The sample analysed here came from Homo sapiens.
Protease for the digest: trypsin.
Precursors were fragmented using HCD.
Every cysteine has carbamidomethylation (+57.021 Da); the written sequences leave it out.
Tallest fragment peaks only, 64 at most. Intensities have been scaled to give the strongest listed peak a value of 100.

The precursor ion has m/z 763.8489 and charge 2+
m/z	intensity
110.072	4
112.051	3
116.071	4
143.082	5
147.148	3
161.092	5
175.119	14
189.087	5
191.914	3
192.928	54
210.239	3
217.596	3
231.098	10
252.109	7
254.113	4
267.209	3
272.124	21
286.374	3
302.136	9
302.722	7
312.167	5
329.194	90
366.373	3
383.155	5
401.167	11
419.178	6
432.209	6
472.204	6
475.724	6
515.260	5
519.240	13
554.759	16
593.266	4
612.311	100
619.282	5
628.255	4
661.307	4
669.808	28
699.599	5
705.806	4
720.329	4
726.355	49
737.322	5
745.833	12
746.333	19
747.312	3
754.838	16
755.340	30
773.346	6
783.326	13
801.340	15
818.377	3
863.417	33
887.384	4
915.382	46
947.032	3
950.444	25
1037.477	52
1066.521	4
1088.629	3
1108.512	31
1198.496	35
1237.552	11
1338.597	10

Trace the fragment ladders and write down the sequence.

The precursor, m/z 763.8489 with charge state 2+, has neutral mass 1525.683 Da.

Reading the y ions from the C-terminus, with water plus a proton (19.018) as the start:
y1 175.119: +156.101 = R
y3 329.194: +154.075 = tentatively G + P, order unknown
y ion 515.260: +186.066 = tentatively W, or A + D, or E + G, order unknown
y ion 612.311: +97.051 = P
y ion 726.355: +114.044 = N
y ion 863.417: +137.062 = H
y ion 950.444: +87.027 = S
y ion 1037.477: +87.033 = S
y ion 1108.512: +71.035 = A
y ion 1237.552: +129.040 = tentatively E
y ion 1338.597: +101.045 = T
Subtract the last y ion from the whole peptide (MH+): 188.09 = tentatively S + T, order unknown

With a proton (1.007) as the starting point, the b ladder from the N-terminus reads:
b2 189.087: +188.080 = tentatively G + M, or S + T, order unknown
b4 419.178: +230.091 = tentatively E + T, or M + V, order unknown
b ion 801.340: +382.162 = a gap, not read here
b ion 915.382: +114.042 = N
b ion 1198.496: +283.114 = tentatively P + W, order unknown
Spacing between the final b ion and MH+ minus water: 310.18 = a gap, not read here

These steps get as far as [188.080 Da]T[129.040 Da]ASSHNP[186.066 Da][154.075 Da]R, leaving the gaps open.

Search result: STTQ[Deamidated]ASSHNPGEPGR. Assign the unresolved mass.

188.080 Da is ST, whose residues add up to 188.080.
129.040 Da is Q[Deamidated], whose residues add up to 129.043.
186.066 Da is GE, whose residues add up to 186.064.
154.075 Da is PG, whose residues add up to 154.074.
Whole peptide: calculated 1525.676 Da, measured 1525.683.

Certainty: near certain
Assigned peaks: {"y1": 175.119, "y3": 329.194, "y5": 515.260, "y6": 612.311, "y7": 726.355, "y8": 863.417, "y8^2+": 432.209, "y9": 950.444, "y9^2+": 475.724, "y10": 1037.477, "y10^2+": 519.240, "y11": 1108.512, "y11^2+": 554.759, "y12": 1237.552, "y12^2+": 619.282, "y13": 1338.597, "y13^2+": 669.808, "y14^2+": 720.329, "b2": 189.087, "b4": 419.178, "b8": 801.340, "b9": 915.382, "b12": 1198.496, "y3-NH3": 312.167, "b3-H2O": 272.124, "b5-H2O": 472.204, "b8-H2O": 783.326, "a2": 161.092, "a8": 773.346, "a9": 887.384, "p-H2O^2+": 754.838, "p-NH3^2+": 755.340, "internal-TQ[Deamidated]": 231.098, "internal-HN": 252.109, "internal-TQ[Deamidated]A": 302.136, "immonium H": 110.072}